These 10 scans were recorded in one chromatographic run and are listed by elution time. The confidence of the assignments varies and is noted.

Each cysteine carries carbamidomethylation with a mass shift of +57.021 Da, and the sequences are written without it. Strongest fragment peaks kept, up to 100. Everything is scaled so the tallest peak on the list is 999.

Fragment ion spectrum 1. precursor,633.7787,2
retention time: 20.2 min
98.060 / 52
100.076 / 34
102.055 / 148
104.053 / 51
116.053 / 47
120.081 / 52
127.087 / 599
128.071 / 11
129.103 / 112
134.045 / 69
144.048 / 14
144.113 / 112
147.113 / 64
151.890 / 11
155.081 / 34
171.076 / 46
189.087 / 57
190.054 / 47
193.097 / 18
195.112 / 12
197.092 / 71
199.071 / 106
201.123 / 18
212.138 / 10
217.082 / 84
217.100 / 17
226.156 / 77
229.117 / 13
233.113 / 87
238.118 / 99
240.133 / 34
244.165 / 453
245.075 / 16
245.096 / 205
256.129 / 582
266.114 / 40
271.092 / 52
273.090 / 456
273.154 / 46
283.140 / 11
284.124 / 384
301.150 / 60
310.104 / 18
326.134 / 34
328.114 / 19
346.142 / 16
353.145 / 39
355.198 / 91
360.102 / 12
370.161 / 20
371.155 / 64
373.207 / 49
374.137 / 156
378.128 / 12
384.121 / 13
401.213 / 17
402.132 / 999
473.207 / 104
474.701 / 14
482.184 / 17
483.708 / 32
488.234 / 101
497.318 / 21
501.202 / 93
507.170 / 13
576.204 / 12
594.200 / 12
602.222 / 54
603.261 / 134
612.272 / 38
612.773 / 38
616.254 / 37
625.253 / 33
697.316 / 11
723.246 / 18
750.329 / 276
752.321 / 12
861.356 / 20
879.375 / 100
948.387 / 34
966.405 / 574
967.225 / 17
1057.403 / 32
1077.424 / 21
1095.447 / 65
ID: [+43.0058]-KESEFDDEPK, probability 0.95
Intensity explained: 39%
Organism: Homo sapiens
What each peak is:
147.113 y1
244.165 y2
373.207 y3
488.234 y4
603.261 y5
750.329 y6
879.375 y7
966.405 y8
483.708 y8++
1095.447 y9
301.150 b2
129.103 y1-H2O
226.156 y2-H2O
355.198 y3-H2O
861.356 y7-H2O
948.387 y8-H2O
474.701 y8-H2O++
283.140 b2-H2O
284.124 b2-NH3
371.155 b3-NH3
144.113 a1
273.154 a2
360.102 DDE internal
378.128 FDD internal
507.170 EFDD internal
102.055 immonium E
120.081 immonium F

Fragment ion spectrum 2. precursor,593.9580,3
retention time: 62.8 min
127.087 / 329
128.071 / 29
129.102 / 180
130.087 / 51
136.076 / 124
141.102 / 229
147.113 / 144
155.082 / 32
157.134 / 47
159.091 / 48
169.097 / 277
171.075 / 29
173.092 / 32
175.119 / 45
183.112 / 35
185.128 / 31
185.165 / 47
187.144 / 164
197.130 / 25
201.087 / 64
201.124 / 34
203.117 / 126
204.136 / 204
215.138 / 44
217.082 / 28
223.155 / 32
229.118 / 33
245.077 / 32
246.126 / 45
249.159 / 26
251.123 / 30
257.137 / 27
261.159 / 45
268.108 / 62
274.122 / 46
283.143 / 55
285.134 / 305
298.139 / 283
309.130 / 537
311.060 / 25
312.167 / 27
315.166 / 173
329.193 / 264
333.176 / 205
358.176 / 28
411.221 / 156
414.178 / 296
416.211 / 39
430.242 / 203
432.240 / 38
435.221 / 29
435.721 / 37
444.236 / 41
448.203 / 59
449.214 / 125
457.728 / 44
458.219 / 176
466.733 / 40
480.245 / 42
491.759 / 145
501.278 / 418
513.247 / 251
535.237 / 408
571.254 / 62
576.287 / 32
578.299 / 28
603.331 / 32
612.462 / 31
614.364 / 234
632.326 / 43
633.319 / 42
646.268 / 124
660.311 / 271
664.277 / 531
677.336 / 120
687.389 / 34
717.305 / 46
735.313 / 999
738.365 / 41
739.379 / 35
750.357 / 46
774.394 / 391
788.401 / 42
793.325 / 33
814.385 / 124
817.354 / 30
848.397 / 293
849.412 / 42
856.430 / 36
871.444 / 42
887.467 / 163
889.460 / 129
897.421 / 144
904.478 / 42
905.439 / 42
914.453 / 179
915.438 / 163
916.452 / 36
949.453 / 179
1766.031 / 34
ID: FHEVFK[+43.0058]TLAESDEGK, probability 0.99
Intensity explained: 50%
Organism: Homo sapiens
What each peak is:
147.113 y1
204.136 y2
333.176 y3
448.203 y4
535.237 y5
664.277 y6
735.313 y7
848.397 y8
949.453 y9
285.134 b2
414.178 b3
513.247 b4
660.311 b5
416.211 b6++
466.733 b7++
129.102 y1-H2O
130.087 y1-NH3
315.166 y3-H2O
646.268 y6-H2O
717.305 y7-H2O
814.385 b6-NH3
914.453 b7-H2O
915.438 b7-NH3
457.728 b7-H2O++
458.219 b7-NH3++
257.137 a2
157.134 LA-CO internal
173.092 AE-CO internal
185.128 LA internal
187.144 TL-CO internal
197.130 TL-H2O internal
201.087 AE internal
201.124 EV-CO internal
215.138 TL internal
217.082 ES internal
229.118 EV internal
245.077 DE internal

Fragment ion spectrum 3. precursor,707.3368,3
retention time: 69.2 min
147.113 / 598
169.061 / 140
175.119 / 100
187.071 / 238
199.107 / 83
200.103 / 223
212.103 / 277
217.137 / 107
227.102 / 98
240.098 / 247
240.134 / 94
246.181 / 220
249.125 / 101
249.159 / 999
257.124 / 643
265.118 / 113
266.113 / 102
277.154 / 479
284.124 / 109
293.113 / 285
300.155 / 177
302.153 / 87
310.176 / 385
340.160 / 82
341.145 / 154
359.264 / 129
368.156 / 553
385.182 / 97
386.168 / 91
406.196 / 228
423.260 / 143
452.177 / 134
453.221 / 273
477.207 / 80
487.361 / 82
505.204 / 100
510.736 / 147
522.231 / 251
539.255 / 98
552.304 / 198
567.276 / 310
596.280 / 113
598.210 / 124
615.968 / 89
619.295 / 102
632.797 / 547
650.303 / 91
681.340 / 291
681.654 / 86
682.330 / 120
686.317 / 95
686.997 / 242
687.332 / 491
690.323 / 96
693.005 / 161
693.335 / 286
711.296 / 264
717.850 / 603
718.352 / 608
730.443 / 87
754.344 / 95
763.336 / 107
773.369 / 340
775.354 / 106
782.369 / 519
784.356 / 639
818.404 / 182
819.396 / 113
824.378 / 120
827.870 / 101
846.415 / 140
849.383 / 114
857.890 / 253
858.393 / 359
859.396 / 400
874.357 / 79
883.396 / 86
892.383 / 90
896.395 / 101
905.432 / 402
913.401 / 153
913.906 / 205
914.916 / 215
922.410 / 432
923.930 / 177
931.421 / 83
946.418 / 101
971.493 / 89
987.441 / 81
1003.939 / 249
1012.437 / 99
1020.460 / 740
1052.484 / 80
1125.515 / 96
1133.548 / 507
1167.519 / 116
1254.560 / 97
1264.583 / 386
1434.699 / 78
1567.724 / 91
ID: EGAQK[+43.0058]EGLMLDSHEELYK, probability 0.98
Intensity explained: 45%
Organism: Homo sapiens
What each peak is:
147.113 y1
310.176 y2
423.260 y3
552.304 y4
681.340 y5
818.404 y6
905.432 y7
453.221 y7++
1020.460 y8
510.736 y8++
1133.548 y9
567.276 y9++
1264.583 y10
632.797 y10++
1434.699 y12
717.850 y12++
782.369 y13++
187.071 b2
386.168 b4
686.317 b6
849.383 b15++
773.369 y13-H2O++
169.061 b2-H2O
240.098 b3-H2O
368.156 b4-H2O
539.255 b5-H2O
257.124 GAQ internal
300.155 EGL internal
302.153 GLM internal
406.196 ELY internal
718.352 y12++ isotope

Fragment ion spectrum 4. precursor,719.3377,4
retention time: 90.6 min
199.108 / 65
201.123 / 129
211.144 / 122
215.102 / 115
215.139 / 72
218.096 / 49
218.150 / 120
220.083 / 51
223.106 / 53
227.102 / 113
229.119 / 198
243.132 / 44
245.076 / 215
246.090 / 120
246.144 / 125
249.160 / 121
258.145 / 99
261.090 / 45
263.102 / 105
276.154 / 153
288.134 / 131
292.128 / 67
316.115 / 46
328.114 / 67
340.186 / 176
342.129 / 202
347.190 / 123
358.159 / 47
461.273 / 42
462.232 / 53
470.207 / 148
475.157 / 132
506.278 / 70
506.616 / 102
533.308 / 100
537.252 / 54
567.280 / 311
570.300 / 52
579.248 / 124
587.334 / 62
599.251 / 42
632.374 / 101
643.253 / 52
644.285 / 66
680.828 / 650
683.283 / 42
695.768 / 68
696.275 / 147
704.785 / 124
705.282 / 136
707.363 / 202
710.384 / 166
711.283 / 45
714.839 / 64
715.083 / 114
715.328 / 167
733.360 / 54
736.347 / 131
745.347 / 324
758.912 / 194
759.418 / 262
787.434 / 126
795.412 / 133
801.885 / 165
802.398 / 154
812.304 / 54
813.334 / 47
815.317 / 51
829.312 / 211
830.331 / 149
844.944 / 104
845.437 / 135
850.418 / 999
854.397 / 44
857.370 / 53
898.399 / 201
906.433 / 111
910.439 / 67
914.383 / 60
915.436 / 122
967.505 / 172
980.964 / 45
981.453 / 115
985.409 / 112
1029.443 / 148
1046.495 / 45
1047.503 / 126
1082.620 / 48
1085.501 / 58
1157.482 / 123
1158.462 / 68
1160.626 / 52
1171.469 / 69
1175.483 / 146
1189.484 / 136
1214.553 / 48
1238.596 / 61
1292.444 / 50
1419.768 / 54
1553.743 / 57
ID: QWDKVEEMEPLEPGRDEAATTWEK, probability 0.90
Intensity explained: 37%
Organism: Homo sapiens
What each peak is:
276.154 y2
462.232 y3
680.828 y12++
745.347 y13++
801.885 y14++
850.418 y15++
567.280 y15+++
1175.483 b9
258.145 y2-H2O
223.106 y3-NH3++
736.347 y13-H2O++
906.433 y16-NH3++
1214.553 y21-NH3++
898.399 b7-NH3
1029.443 b8-NH3
1157.482 b9-H2O
1158.462 b9-NH3
579.248 b9-H2O++
714.839 prec-H2O++++
715.083 prec-NH3++++
316.115 DEA internal
340.186 EPL internal
358.159 VEE internal
715.328 prec-NH3++++ isotope

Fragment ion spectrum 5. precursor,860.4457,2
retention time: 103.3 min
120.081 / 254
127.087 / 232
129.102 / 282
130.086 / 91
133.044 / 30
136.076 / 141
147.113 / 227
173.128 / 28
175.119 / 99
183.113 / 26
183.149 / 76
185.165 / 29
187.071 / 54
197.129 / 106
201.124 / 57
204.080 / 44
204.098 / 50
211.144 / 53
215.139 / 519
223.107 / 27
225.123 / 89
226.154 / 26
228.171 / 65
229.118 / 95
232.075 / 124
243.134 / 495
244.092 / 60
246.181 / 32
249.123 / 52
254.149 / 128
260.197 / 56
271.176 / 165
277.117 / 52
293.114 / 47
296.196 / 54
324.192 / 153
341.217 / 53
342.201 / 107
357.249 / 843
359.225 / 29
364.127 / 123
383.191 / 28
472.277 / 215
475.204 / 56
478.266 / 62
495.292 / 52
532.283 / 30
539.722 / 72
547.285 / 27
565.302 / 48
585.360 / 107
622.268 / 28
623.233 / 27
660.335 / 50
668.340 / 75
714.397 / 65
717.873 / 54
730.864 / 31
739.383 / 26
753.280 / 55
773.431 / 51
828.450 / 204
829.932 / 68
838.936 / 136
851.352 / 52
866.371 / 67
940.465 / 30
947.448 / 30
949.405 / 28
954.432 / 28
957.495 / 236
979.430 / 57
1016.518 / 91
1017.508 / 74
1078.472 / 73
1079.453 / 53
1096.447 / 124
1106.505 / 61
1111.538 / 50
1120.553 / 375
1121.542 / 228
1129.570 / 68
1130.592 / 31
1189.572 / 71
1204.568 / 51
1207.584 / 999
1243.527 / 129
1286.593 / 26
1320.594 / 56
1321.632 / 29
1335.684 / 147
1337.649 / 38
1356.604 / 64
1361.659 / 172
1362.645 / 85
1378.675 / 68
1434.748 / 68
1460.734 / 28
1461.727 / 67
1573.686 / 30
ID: EIVK[+43.0058]SYENELDPLK, probability 0.99
Intensity explained: 58%
Organism: Homo sapiens
What each peak is:
147.113 y1
260.197 y2
357.249 y3
472.277 y4
585.360 y5
714.397 y6
828.450 y7
957.495 y8
1120.553 y9
1207.584 y10
1378.675 y11
739.383 y12++
243.134 b2
342.201 b3
129.102 y1-H2O
130.086 y1-NH3
940.465 y8-NH3
1189.572 y10-H2O
1361.659 y11-NH3
1460.734 y12-NH3
730.864 y12-NH3++
225.123 b2-H2O
324.192 b3-H2O
495.292 b4-H2O
215.139 a2
183.149 PL-CO internal
201.124 LD-CO internal
211.144 PL internal
229.118 LD internal
244.092 EN internal
271.176 VK[+43.0058] internal
293.114 YE internal
136.076 immonium Y

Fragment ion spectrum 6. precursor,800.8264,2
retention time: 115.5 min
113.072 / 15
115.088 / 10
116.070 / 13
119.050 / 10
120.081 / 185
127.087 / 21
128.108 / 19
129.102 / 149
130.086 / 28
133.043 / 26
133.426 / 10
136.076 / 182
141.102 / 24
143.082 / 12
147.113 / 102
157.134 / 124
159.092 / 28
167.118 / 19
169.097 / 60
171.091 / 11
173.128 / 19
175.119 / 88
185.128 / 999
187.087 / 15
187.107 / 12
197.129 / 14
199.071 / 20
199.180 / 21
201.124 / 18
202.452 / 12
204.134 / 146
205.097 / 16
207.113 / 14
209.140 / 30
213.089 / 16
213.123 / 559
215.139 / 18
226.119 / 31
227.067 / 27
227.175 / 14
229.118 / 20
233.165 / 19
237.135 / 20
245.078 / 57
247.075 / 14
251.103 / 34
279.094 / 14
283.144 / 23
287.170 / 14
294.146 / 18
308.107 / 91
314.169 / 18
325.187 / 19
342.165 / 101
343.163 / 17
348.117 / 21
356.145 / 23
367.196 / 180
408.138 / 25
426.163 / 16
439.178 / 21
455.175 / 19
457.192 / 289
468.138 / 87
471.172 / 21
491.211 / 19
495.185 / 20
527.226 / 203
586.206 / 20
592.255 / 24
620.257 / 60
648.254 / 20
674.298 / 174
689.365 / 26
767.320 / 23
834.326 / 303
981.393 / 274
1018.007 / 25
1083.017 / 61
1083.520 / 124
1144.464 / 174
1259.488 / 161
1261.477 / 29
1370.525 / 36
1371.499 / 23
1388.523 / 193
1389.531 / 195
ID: [+42.0106]-AVEDYFCFCYGK, probability 0.99
Intensity explained: 80%
What each peak is:
147.113 y1
204.134 y2
367.196 y3
527.226 y4
674.298 y5
834.326 y6
981.393 y7
1144.464 y8
1259.488 y9
1388.523 y10
213.123 b2
342.165 b3
457.192 b4
620.257 b5
767.320 b6
129.102 y1-H2O
130.086 y1-NH3
187.107 y2-NH3
1370.525 y10-H2O
1371.499 y10-NH3
439.178 b4-H2O
185.128 a2
314.169 a3
201.124 VE-CO internal
227.067 ED-H2O internal
229.118 VE internal
245.078 ED internal
308.107 FC internal
408.138 EDY internal
426.163 DYF internal
455.175 FCF internal
468.138 CFC internal
471.172 YFC internal
120.081 immonium F
133.043 immonium C(cam)
136.076 immonium Y
1389.531 y10 isotope

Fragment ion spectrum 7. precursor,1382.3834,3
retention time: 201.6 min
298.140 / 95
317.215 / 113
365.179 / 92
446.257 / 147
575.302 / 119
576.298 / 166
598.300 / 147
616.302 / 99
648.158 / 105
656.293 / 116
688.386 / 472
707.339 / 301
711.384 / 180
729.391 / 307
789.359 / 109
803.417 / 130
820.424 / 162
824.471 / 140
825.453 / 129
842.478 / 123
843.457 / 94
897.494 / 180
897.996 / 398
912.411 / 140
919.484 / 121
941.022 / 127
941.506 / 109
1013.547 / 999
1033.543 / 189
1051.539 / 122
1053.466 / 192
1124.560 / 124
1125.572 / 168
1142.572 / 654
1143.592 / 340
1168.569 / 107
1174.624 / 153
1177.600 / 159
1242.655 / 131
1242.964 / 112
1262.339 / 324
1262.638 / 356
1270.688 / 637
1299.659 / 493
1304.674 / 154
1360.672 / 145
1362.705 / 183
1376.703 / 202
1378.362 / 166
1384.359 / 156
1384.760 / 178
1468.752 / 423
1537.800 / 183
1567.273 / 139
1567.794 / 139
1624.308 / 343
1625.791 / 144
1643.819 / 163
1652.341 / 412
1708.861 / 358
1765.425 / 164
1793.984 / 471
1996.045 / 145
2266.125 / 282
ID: SFQGPVLIGSSHGGVNIEDVAAESPEAIIKEPIDIEEGIK, probability 0.90
Intensity explained: 52%
Organism: Homo sapiens
What each peak is:
317.215 y3
446.257 y4
575.302 y5
688.386 y6
803.417 y7
1013.547 y9
1142.572 y10
1270.688 y11
1793.984 y16
897.494 y16++
941.022 y17++
1304.674 y24++
1652.341 y32++
1708.861 y33++
1765.425 y34++
616.302 b6
729.391 b7
842.478 b8
1537.800 b16
1125.572 y10-NH3
1174.624 y22-H2O++
1643.819 y32-NH3++
598.300 b6-H2O
711.384 b7-H2O
824.471 b8-H2O
825.453 b8-NH3
1124.560 b23-NH3++
1376.703 prec-NH3+++
298.140 PEA internal

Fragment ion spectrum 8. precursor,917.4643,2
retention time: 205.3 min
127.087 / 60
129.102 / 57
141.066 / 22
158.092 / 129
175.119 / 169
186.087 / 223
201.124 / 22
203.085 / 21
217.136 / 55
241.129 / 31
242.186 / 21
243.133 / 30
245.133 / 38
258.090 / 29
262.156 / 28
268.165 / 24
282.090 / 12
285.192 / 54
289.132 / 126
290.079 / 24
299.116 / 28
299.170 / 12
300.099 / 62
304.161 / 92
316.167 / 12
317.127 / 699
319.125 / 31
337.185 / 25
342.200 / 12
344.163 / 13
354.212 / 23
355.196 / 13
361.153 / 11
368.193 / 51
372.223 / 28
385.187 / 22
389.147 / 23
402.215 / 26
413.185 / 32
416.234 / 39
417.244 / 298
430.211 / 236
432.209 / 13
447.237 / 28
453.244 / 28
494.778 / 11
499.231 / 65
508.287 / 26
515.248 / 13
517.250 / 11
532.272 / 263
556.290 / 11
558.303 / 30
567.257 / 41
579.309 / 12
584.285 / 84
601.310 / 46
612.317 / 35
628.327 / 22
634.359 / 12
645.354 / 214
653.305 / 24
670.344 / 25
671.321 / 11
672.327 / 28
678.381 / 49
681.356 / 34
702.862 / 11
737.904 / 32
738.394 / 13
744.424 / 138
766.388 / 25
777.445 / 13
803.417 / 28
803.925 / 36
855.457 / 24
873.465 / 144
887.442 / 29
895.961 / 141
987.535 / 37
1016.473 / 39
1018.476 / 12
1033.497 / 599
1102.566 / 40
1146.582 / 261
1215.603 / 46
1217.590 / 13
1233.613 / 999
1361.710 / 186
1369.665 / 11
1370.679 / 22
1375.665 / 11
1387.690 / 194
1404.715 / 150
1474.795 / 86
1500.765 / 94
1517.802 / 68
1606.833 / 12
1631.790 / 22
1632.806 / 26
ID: NAMLK[+43.0058]SICEVLDLER, probability 0.99
Intensity explained: 78%
Organism: Homo sapiens
What each peak is:
175.119 y1
304.161 y2
417.244 y3
532.272 y4
645.354 y5
744.424 y6
873.465 y7
1033.497 y8
517.250 y8++
1146.582 y9
1233.613 y10
1404.715 y11
702.862 y11++
1517.802 y12
186.087 b2
317.127 b3
430.211 b4
601.310 b5
515.248 y4-NH3
628.327 y5-NH3
855.457 y7-H2O
1016.473 y8-NH3
1215.603 y10-H2O
1387.690 y11-NH3
1500.765 y12-NH3
299.116 b3-H2O
300.099 b3-NH3
413.185 b4-NH3
584.285 b5-NH3
671.321 b6-NH3
158.092 a2
289.132 a3
402.215 a4
201.124 SI internal
203.085 AM internal
217.136 ML-CO internal
243.133 LE internal
245.133 ML internal
285.192 LK[+43.0058] internal
290.079 CE internal
316.167 AML internal
342.200 EVL internal
354.212 LK[+43.0058]S-H2O internal
361.153 SIC internal
372.223 LK[+43.0058]S internal
389.147 CEV internal
416.234 MLK[+43.0058] internal

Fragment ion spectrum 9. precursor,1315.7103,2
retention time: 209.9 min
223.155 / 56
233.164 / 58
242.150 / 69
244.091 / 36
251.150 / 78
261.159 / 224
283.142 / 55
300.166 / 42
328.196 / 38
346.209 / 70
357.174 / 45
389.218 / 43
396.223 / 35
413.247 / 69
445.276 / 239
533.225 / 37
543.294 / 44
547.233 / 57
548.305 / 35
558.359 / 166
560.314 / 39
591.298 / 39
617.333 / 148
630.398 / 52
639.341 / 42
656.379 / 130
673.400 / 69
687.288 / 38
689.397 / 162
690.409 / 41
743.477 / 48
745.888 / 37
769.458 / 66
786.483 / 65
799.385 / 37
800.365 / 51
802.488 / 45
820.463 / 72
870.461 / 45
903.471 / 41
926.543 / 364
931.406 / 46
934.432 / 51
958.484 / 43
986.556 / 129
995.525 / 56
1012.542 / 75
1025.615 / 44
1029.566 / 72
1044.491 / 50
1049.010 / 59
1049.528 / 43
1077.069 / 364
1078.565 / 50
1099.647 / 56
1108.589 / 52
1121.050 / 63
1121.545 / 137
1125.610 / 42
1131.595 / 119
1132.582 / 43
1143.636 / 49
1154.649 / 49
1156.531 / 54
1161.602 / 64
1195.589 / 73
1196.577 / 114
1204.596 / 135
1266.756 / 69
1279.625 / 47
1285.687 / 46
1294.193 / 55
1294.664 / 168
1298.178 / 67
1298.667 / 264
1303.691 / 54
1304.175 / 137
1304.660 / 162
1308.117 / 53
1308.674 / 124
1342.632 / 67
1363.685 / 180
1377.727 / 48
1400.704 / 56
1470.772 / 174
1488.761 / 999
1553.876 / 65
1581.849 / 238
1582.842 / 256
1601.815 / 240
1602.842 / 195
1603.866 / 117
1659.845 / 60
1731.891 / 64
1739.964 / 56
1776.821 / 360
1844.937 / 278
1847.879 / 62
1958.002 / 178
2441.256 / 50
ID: LFLQK[+43.0058]INELPTEETEIMIVQAK, probability 0.60; or [+43.0058]-LFLQKINELPTEETEIMIVQAK, probability 0.40
Organism: Homo sapiens
What each peak is (top candidate):
346.209 y3
445.276 y4
558.359 y5
689.397 y6
802.488 y7
1161.602 y10
1488.761 y13
1601.815 y14
1844.937 y16
1958.002 y17
261.159 b2
673.400 b5
786.483 b6
1029.566 b8
328.196 y3-H2O
656.379 b5-NH3
769.458 b6-NH3
1012.542 b8-NH3
1125.610 b9-NH3
233.164 a2
357.174 INE internal
389.218 FLQ internal
413.247 LQK[+43.0058] internal
560.314 FLQK[+43.0058] internal

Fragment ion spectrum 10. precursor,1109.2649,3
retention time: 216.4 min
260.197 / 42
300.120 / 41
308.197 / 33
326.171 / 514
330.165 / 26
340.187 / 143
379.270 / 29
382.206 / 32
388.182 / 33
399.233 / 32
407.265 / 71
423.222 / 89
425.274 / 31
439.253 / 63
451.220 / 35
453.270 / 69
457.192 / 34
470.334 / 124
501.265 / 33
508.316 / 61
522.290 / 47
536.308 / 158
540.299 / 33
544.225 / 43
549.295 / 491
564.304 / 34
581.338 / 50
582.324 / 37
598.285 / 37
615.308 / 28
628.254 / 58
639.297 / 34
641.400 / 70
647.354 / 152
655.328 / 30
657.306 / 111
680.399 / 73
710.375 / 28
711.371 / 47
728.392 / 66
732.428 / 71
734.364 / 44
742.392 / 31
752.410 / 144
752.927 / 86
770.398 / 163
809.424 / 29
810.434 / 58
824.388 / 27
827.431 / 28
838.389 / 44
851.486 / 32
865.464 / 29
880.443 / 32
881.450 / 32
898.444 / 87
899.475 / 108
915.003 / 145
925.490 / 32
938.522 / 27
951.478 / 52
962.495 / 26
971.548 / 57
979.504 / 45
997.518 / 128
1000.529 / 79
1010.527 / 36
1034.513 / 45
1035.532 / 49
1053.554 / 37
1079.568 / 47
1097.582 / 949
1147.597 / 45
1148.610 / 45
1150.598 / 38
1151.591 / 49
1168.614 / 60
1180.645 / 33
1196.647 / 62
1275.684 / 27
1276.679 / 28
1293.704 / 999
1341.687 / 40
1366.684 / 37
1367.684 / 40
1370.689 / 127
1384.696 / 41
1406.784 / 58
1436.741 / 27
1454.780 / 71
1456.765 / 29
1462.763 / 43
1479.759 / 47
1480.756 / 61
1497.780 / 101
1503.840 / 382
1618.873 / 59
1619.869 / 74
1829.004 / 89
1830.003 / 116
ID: STEPELIQVK[+43.0058]SELPLDPLPVPTEEGNPLLK, probability 0.99
Intensity explained: 77%
Organism: Homo sapiens
What each peak is:
260.197 y2
470.334 y4
641.400 y6
899.475 y8
1000.529 y9
1097.582 y10
549.295 y10++
1196.647 y11
1293.704 y12
647.354 y12++
1406.784 y13
1503.840 y14
1618.873 y15
1829.004 y17
915.003 y17++
971.548 y18++
1619.869 y29++
544.225 b5
657.306 b6
770.398 b7
898.444 b8
997.518 b9
1168.614 b10
1384.696 b12
1497.780 b13
1275.684 y12-H2O
1276.679 y12-NH3
300.120 b3-H2O
639.297 b6-H2O
880.443 b8-H2O
979.504 b9-H2O
1150.598 b10-H2O
1151.591 b10-NH3
1366.684 b12-H2O
1367.684 b12-NH3
1479.759 b13-H2O
1480.756 b13-NH3
742.392 a7
308.197 PLP internal
326.171 PLD internal
330.165 SEL internal
340.187 PEL internal
382.206 GNPL internal
388.182 K[+43.0058]SE internal
399.233 QVK[+43.0058] internal
407.265 PLPV internal
423.222 PLDP internal
439.253 LPLD internal
453.270 PELI internal
457.192 TEPE internal
501.265 K[+43.0058]SEL internal
536.308 PLDPL internal
628.254 PTEEGN internal
680.399 PELIQV internal
881.450 b8-H2O isotope
1830.003 y17 isotope

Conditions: Sample organism: Homo sapiens. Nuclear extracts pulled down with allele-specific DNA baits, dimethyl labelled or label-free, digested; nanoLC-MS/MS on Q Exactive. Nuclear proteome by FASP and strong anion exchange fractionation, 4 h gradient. Recorded for this sample: strain: LoVo. Digestion protease: trypsin. Dissociation method: HCD.